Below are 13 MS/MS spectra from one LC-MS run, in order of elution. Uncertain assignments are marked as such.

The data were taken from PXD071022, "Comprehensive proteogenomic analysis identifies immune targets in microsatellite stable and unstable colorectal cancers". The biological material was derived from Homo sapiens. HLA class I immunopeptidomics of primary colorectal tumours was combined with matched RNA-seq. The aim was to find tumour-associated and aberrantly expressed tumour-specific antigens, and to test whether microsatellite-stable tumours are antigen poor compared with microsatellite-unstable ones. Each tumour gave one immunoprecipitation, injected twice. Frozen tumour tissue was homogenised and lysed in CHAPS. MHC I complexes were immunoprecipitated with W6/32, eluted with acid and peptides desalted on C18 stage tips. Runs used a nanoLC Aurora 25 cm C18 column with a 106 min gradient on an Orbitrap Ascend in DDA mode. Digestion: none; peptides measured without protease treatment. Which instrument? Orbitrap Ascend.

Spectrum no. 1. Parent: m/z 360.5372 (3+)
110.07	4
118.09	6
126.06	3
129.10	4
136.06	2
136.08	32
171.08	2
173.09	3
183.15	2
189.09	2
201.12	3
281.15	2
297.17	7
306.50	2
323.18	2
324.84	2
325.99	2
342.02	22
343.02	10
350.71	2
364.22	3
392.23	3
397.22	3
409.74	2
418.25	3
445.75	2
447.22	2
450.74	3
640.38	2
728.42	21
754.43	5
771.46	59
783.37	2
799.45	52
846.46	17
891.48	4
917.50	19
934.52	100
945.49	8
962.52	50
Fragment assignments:
a8: 934.52
a7: 771.46
b7: 799.45
b8: 962.52
Y immonium: 136.08
b6: 728.42
b8-NH3: 945.49
y1: 118.09
y2: 281.15
Putative IDs:
1) RRKTGEAYV, probable
Monoisotopic mass: 1078.5883 Da | From protein: G-rich sequence factor 1 (GRSF1, Q12849) | Location: 287-295

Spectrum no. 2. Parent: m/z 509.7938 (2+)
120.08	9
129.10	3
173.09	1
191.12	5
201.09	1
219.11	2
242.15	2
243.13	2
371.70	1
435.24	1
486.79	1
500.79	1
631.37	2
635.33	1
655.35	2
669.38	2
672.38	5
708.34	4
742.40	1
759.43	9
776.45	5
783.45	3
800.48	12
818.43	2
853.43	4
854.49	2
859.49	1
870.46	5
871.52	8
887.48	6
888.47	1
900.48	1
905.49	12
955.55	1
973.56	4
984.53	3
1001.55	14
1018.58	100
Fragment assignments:
precursor: 1018.58
y6: 800.48
b6: 759.43
F immonium: 120.08
y7: 871.52
b7: 887.48
b7-NH3: 870.46
y5: 672.38
a2: 191.12
y6-NH3: 783.45
y7-NH3: 854.49
y2-H2O: 242.15
b2: 219.11
b5: 631.37
y2-NH3: 243.13
y5-NH3: 655.35
b6-NH3: 742.40
b6-NH3 2+: 371.70
b7-H2O 2+: 435.24
a7: 859.49
Putative IDs:
1) FAKRQQQL, confident
Monoisotopic mass: 1017.5720 Da

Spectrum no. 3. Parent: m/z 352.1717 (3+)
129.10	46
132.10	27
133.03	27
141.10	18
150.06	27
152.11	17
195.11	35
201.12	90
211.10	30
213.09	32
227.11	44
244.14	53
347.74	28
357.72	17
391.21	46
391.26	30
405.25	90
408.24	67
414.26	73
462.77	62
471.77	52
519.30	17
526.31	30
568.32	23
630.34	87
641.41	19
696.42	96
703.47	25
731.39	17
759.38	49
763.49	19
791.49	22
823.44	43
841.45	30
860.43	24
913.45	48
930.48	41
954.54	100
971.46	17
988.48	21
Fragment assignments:
b5-H2O: 630.34
b2: 244.14
b6-NH3: 759.38
b3: 391.21
b2-NH3: 227.11
y1: 150.06
b4: 519.30
Putative IDs:
1) SRFKEQEM, confident
Monoisotopic mass: 1053.4913 Da | From protein: Atos homolog protein A (ATOSA, Q32MH5) | Location: 626-633

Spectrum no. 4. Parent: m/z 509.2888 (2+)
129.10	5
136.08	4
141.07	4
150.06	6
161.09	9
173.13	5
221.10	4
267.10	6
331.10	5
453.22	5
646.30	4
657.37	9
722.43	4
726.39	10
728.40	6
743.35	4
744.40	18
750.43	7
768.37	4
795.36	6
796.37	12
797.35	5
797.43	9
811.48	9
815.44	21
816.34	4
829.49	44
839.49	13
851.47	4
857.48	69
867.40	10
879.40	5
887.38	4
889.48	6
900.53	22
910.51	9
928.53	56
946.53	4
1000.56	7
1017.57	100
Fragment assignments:
precursor: 1017.57
b8: 857.48
b9: 928.53
a8: 829.49
a9: 900.53
b7: 744.40
b7-H2O: 726.39
b6: 657.37
b9-H2O: 910.51
y2: 161.09
y9: 889.48
Putative IDs:
1) KERSGVSLAA, confident
Monoisotopic mass: 1016.5615 Da

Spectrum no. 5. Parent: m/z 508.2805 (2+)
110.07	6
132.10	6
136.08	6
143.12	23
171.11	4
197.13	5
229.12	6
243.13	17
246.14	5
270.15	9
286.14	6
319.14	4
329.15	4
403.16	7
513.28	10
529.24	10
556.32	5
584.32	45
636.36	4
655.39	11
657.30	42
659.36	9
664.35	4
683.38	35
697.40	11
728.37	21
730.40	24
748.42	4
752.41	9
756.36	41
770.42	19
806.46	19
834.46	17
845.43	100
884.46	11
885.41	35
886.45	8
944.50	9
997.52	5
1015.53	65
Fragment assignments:
b5: 584.32
b6: 683.38
b7: 770.42
a6: 655.39
b8: 884.46
b4: 513.28
b7-H2O: 752.41
y1: 132.10
y2-NH3: 229.12
a5: 556.32
y2: 246.14
Putative IDs:
1) REVQAVSNL, confident
Monoisotopic mass: 1014.5458 Da | From protein: Protein BANP (BANP, Q8N9N5) | Location: 262-270
Likely interfering peptide: AVDAARLHY [z=2] - b2 171.11, b3 286.14, y2 319.14, y5 659.36, b7 697.40, y6 730.40, b8 834.46, y7 845.43, y8 944.50

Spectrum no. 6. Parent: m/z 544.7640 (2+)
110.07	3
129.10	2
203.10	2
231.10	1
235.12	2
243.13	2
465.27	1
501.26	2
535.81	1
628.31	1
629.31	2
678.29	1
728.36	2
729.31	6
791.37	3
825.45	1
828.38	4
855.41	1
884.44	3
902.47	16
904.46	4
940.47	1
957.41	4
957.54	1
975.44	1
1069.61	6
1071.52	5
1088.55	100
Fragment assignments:
b6: 729.31
b7: 828.38
b8: 957.41
H immonium: 110.07
y2-H2O: 243.13
b2: 235.12
Putative IDs:
1) HPMPHEVEI, probable
Monoisotopic mass: 1087.5121 Da | From protein: CBP80/20-dependent translation initiation factor (CTIF, O43310) | Location: 172-180

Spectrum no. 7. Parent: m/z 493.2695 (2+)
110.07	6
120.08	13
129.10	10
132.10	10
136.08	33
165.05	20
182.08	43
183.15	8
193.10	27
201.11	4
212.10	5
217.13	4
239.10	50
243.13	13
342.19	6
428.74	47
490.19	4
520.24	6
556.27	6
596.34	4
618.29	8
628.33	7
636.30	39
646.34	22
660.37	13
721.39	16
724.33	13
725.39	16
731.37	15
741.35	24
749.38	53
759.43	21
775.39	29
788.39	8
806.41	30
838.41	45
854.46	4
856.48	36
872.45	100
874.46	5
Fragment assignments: none made
Putative IDs: no confident match

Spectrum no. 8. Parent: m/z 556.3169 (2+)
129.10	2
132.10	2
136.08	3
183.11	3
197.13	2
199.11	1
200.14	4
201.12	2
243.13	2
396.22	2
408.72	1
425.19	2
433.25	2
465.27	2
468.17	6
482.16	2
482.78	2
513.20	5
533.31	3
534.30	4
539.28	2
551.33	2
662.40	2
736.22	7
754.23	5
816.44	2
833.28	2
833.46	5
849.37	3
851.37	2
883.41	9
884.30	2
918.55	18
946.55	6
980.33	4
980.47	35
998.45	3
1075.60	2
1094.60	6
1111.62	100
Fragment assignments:
a8: 918.55
b8: 946.55
b7: 833.46
b4: 534.30
Y immonium: 136.08
b3: 433.25
b5: 662.40
b7-NH3: 816.44
b8-NH3 2+: 465.27
b7-NH3 2+: 408.72
Putative IDs:
1) RYITKGNLF, probable
Monoisotopic mass: 1110.6186 Da | From protein: Serine/threonine-protein phosphatase 4 regulatory subunit 3B (PPP4R3B, Q5MIZ7) | Location: 607-615

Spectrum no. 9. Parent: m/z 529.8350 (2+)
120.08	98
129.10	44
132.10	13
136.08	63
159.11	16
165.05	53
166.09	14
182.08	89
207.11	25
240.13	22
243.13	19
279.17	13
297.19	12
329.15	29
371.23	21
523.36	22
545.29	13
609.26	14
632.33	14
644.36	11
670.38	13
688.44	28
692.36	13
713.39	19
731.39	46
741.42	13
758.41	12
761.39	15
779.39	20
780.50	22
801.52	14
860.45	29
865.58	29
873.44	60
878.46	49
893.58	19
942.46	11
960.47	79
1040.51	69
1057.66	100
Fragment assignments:
F immonium: 120.08
y6: 688.44
b2-H2O: 240.13
b7: 780.50
b3: 371.23
b8: 893.58
y1: 166.09
y7: 801.52
y2: 279.17
Putative IDs:
1) KEIPAKIIF, confident
Monoisotopic mass: 1057.6536 Da | From protein: Adenosine 5'-monophosphoramidase HINT1 (HINT1, P49773) | Location: 25-33
Likely interfering peptide: VSDKTLSFY [z=2] - y1 182.08, y2 329.15, b6 644.36, b7 731.39, y6 758.41, y7 873.44, b8 878.46, y8 960.47

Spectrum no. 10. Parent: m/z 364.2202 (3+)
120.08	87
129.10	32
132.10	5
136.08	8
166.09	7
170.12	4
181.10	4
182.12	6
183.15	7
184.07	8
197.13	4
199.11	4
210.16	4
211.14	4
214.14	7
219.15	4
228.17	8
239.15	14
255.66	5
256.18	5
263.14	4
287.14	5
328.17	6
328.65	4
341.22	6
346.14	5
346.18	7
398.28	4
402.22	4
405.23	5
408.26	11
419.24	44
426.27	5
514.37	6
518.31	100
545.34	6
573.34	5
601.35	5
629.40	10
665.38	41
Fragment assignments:
y4: 518.31
F immonium: 120.08
y3: 419.24
y5: 665.38
b4-H2O: 408.26
b2: 228.17
internal PTF: 346.18
a5: 545.34
internal PTF-H2O: 328.17
internal VR: 256.18
internal PTFVR: 601.35
b4: 426.27
y1: 132.10
b5: 573.34
y3-NH3: 402.22
internal PT: 199.11
b2-NH3: 211.14
y2: 263.14
internal PT-H2O: 181.10
a4: 398.28
internal VP: 197.13
b2-H2O: 210.16
Putative IDs:
1) KVPTFVRML, confident
Monoisotopic mass: 1089.6369 Da | From protein: Phosphatidylinositol transfer protein alpha isoform (PITPNA, Q00169) | Location: 67-75

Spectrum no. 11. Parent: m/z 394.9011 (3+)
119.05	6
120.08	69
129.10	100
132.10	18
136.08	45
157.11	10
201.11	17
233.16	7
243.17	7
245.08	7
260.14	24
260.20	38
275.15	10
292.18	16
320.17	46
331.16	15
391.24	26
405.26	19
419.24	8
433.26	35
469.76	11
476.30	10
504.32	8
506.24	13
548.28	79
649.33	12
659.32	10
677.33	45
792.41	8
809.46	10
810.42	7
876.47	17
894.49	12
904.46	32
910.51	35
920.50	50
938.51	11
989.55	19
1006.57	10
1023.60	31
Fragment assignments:
F immonium: 120.08
b7-H2O: 920.50
Y immonium: 136.08
a7: 910.51
y1: 132.10
b7 2+: 469.76
b7: 938.51
b6 2+: 419.24
Putative IDs:
1) KYERIFTLL, probable
Monoisotopic mass: 1181.6808 Da | From protein: Integrator complex subunit 6 (INTS6, Q9UL03) | Location: 826-834
Likely interfering peptide: RYLDELMKL [z=3] - y2 260.20, b2 320.17, y3 391.24, b3 433.26, y4 504.32, b4 548.28, b5 677.33

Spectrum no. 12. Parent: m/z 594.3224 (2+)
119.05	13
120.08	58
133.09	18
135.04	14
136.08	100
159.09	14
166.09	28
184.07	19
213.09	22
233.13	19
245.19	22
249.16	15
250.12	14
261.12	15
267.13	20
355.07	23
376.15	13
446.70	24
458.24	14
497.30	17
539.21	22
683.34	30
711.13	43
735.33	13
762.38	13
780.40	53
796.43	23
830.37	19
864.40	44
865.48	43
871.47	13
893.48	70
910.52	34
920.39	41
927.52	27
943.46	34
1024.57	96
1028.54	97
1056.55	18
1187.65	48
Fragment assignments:
Y immonium: 136.08
a8: 1028.54
y8: 1024.57
internal PDYYKI: 780.40
b7: 943.46
y7: 927.52
b4: 539.21
y2: 245.19
a2: 233.13
b6: 830.37
b8: 1056.55
b2: 261.12
b3: 376.15
Putative IDs:
1) YPDYYKIIL, confident
Monoisotopic mass: 1186.6274 Da | From protein: Protein polybromo-1 (PBRM1, Q86U86) | Location: 555-563

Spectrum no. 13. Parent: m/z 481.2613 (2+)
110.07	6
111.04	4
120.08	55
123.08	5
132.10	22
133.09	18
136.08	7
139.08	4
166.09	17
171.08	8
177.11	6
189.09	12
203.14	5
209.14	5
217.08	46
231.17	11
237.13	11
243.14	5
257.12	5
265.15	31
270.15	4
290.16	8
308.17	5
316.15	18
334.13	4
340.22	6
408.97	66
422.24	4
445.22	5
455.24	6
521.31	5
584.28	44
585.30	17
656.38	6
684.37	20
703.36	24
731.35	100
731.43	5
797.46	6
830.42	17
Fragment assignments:
b6: 731.35
F immonium: 120.08
b5: 584.28
a6: 703.36
y1: 132.10
b7: 830.42
b2: 237.13
y2: 231.17
b3-H2O: 290.16
H immonium: 110.07
b4: 455.24
a2: 209.14
b3: 308.17
Putative IDs:
1) HVAFEFVL, confident
Monoisotopic mass: 960.5069 Da | From protein: Beta-1,3-galactosyltransferase 6 (B3GALT6, Q96L58) | Location: 146-153